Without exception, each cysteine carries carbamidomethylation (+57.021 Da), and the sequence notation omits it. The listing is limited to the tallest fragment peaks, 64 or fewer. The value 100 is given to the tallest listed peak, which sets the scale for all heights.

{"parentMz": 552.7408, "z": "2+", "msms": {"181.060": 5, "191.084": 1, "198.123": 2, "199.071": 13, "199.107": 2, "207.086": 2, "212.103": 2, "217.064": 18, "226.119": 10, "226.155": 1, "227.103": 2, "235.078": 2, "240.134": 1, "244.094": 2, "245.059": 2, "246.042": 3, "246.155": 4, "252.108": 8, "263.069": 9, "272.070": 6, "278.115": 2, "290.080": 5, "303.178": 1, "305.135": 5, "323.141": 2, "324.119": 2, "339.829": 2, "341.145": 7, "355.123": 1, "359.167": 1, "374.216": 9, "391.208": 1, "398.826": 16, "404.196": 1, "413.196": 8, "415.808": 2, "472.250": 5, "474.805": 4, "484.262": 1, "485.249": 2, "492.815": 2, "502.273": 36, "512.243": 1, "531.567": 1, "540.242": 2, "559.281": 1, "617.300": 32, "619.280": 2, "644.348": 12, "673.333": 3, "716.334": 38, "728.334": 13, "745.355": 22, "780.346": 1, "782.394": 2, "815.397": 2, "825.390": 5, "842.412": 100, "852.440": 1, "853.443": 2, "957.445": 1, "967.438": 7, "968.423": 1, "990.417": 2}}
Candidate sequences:
1) M(ox)DPQDQAQR	99%
Modifications: oxidation on M1
Chemical formula: C42H69N15O18S
Calculated mass: 1103.4666 Da
Mass error: +0.4 ppm
Backbone bonds with an ion: 7 of 8
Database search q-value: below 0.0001
Taxon: Homo sapiens
Observed mass: 1103.467 Da
Fragment assignments:
198.123,int PQ-CO
199.071,b2-CH4SO
226.119,int PQ
235.078,a2
244.094,int QD
245.059,b2-H2O
263.069,b2
303.178,y2
341.145,int DPQ
374.216,y3
413.196,y7-NH3^2
484.262,y4-H2O
485.249,y4-NH3
502.273,y4
540.242,int PQDQA
617.300,y5
728.334,y6-NH3
745.355,y6
825.390,y7-NH3
842.412,y7
957.445,y8

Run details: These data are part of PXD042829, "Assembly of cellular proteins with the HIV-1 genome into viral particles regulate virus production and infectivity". organism=Homo sapiens. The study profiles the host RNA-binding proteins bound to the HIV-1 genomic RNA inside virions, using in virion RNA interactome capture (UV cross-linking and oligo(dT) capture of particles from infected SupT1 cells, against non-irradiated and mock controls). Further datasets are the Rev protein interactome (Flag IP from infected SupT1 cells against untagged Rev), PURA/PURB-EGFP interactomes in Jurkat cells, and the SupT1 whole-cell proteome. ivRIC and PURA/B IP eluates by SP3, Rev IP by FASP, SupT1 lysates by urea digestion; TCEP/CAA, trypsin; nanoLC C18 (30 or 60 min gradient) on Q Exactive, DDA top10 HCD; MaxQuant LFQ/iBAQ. Recorded for this sample: strain: SupT1; material: Flag immunoprecipitate from cell lysate. The proteins were cleaved with trypsin. Acquisition instrument: Q Exactive. The software merged each recognised isotope cluster into one peak at charge 1.